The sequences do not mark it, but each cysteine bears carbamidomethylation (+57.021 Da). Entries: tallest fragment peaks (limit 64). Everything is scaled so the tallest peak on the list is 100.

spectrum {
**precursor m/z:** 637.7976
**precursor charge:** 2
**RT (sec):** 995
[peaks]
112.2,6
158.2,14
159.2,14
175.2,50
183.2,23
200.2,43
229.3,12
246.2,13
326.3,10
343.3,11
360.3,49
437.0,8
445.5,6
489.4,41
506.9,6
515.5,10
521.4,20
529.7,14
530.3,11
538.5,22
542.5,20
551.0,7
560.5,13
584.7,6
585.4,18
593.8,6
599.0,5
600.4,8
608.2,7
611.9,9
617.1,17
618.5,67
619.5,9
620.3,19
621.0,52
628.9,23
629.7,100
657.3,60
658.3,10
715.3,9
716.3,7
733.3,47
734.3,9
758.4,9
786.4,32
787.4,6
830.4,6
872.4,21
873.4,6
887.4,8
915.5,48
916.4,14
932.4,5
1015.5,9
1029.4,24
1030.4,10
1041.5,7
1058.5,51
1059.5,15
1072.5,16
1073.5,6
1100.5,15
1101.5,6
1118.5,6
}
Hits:
1) AQWRDEENAR: 0.99
Mods: none; Calculated mass: 1273.5800 Da; Explained intensity: 64%; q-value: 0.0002; Observed mass: 1273.581 Da
Fragment assignments: y1-NH3 at 158.2, imm W at 159.2, y1 at 175.2, b2-NH3 at 183.2, b2 at 200.2, y2-NH3 at 229.3, y2 at 246.2, y3-NH3 at 343.3, y3 at 360.3, y7²⁺ at 445.5, y4 at 489.4, b8²⁺ at 515.5, y8²⁺ at 538.5, b4 at 542.5, b9²⁺ at 551.0, y5-H2O at 600.4, y5 at 618.5, y5+i at 619.5, precursor-H2O²⁺ at 628.9, b5 at 657.3, b5+i at 658.3, y6-H2O at 715.3, y6 at 733.3, y6+i at 734.3, b6 at 786.4, b6+i at 787.4, y7-NH3 at 872.4, y7-NH3+i at 873.4, a7 at 887.4, b7 at 915.5, b7+i at 916.4, b8 at 1029.4, b8+i at 1030.4, a9 at 1072.5, b9 at 1100.5, b9+i at 1101.5

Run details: Species listed for the study: Rhizobium sp. Leaf68 and Sphingomonas sp. Leaf257. The proteins had been digested by trypsin. The fragmentation method was HCD, and the measurements were made on Orbitrap Fusion. MS2 resolution: low (0.5 m/z tolerance).